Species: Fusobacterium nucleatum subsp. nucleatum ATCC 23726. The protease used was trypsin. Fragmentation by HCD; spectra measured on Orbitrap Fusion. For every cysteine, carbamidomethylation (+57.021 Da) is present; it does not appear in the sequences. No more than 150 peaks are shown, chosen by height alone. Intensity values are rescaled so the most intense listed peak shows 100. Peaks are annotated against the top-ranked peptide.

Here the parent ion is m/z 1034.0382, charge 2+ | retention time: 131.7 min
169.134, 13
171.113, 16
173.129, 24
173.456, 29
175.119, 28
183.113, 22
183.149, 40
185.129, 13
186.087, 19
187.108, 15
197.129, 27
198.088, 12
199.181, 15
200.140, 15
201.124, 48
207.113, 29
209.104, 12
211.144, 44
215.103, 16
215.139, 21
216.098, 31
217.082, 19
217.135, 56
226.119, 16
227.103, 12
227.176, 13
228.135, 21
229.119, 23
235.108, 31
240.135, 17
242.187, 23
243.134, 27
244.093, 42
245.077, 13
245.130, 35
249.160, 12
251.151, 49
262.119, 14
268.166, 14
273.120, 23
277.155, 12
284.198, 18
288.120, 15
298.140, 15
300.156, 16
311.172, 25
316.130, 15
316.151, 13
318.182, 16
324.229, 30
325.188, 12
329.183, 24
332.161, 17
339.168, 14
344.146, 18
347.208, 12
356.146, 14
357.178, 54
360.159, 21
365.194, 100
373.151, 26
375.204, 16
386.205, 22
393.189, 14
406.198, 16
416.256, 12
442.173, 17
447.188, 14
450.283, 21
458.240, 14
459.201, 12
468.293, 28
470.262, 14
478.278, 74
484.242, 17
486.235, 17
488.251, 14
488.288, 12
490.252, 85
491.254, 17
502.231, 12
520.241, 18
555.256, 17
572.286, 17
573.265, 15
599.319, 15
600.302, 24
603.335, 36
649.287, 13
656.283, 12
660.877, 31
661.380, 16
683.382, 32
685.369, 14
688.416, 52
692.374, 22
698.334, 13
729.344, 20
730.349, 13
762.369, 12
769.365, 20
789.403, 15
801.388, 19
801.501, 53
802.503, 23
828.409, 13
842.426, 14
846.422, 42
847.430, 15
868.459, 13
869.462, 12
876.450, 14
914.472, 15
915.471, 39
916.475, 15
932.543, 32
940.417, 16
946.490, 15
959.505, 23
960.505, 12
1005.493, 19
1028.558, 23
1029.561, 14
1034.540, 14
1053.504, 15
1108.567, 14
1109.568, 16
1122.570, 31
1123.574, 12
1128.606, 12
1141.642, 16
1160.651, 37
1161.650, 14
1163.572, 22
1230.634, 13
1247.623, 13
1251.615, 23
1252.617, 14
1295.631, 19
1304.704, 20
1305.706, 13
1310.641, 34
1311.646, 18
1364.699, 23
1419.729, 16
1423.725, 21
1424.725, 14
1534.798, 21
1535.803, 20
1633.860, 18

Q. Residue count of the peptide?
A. Its length is 19 residues.

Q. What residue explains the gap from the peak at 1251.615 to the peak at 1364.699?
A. Gap of 113.084 observed, consistent with residue mass 113.084 for leucine or isoleucine (L/I).

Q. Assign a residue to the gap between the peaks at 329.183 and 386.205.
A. The spacing of 57.022 matches glycine (G), whose residue mass is 57.021.

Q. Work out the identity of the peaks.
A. y4 (490.252), y5 (603.335), y7 (789.403), y8 (846.422), y9 (959.505), y10 (1122.570), y11 (1251.615), y12 (1364.699), y14 (1534.798), b2 (201.124), b3 (329.183), b4 (386.205), b10 (1108.567), y2-H2O (229.119), y3-H2O (344.146), y8-H2O (828.409), b2-H2O (183.113), b3-H2O (311.172), b6-H2O (572.286), b6-NH3 (573.265), b7-H2O (685.369), a2 (173.129), internal-LGG (228.135), internal-GGE (244.093), internal-GFG (262.119), internal-SQG (273.120), internal-GLL (284.198), internal-GEI (300.156), internal-FGL (318.182), internal-LGGE (357.178), internal-GFGL (375.204), internal-LEY (406.198), y4 iso1 (491.254), y8 iso1 (847.430), y9 iso1 (960.505), b10 iso1 (1109.568), y10 iso1 (1123.574), y11 iso1 (1252.617), y14 iso1 (1535.803)

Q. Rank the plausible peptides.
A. LSQGFGLLEYLGGEIKDEV
P(correct): 0.99
Looks chimeric with: IHNIPLIMIDIPFSNTVDTPEEKVDYLIGQFDHAIK (4+), giving b2 (251.151), b3 (365.194), y4 (468.293), b4 (478.278), b6 (688.416), b7 (801.501), y8 (915.471), b8 (932.543), y9 (1028.558), y10 (1141.642), b10 (1160.651), y11 (1304.704), y12 (1419.729)